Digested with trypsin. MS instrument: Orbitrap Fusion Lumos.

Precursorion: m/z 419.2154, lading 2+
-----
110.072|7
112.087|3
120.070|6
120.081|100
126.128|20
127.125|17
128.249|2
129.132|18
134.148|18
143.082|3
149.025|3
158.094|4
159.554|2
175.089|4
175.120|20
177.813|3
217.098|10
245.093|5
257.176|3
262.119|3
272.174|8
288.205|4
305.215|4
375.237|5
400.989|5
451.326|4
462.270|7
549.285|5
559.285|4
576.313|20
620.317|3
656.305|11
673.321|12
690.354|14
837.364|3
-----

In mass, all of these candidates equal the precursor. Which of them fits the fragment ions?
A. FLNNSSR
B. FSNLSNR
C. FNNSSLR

C, sequence FNNSSLR. Ion types: b and y; matched: 2 for A, 2 for B and 7 for C.

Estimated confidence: high
What each peak is: 120.081 imm F | 175.120 y1 | 576.313 y5 | 690.354 y6 | 462.270 y4 | 375.237 y3 | 245.093 b2-NH3 | 288.205 y2 | 158.094 y1-NH3 | 559.285 y5-NH3 | 262.119 b2 | 112.087 imm R-NH3